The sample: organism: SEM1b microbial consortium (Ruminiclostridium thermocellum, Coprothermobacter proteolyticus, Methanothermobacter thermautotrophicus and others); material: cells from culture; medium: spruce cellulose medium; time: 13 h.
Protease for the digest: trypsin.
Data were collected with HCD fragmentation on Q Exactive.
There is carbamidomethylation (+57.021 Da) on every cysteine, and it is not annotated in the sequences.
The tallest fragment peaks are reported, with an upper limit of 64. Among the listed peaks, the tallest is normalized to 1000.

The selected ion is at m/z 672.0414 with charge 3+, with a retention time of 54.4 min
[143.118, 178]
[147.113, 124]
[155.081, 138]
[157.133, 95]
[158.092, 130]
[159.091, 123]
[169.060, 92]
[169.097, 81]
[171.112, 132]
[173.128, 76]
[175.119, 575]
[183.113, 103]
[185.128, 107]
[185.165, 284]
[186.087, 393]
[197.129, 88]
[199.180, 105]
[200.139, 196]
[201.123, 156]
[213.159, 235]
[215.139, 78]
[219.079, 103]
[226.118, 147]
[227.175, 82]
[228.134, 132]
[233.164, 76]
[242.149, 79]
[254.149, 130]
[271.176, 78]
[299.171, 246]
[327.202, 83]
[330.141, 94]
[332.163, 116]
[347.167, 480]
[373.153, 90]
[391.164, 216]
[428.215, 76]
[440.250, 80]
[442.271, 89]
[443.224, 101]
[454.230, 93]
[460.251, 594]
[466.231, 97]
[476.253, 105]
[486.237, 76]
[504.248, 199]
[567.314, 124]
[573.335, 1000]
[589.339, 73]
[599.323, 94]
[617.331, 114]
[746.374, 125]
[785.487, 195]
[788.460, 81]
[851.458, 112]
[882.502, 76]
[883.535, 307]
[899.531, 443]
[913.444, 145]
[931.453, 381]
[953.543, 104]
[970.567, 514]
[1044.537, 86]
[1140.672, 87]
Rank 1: ATAM[+15.9949]ILEQGIANIILVGDR (moderate) or ATAM[+15.9949]ILEQGIANIIVLGDR (very low)
Two adjacent residues could be the other way round.
Labelled peaks (best match): 143.118 is internal GI-28 | 155.081 is b2-18 | 157.133 is internal IA-28 | 158.092 is y1-17 | 171.112 is internal GI | 175.119 is y1 | 185.128 is internal IA | 185.165 is internal LV-28 | 186.087 is internal QG | 199.180 is internal IL-28 | 200.139 is internal NI-28 | 213.159 is internal LV | 219.079 is internal AM[+15.9949] | 226.118 is b3-18 | 227.175 is internal IL | 228.134 is internal NI | 242.149 is internal GIA | 299.171 is internal QGI | 330.141 is y3-17 | 332.163 is internal AM[+15.9949]I | 347.167 is y3 | 373.153 is b4-18 | 391.164 is b4 | 428.215 is internal LEQG | 440.250 is b5-64 | 476.253 is a5 | 486.237 is b5-18 | 504.248 is b5 | 589.339 is a6 | 599.323 is b6-18 | 617.331 is b6 | 746.374 is b7 | 785.487 is y7 | 882.502 is y8-17 | 899.531 is y8 | 913.444 is b9-18 | 931.453 is b9 | 953.543 is y9-17 | 970.567 is y9 | 1044.537 is b10 | 1140.672 is y11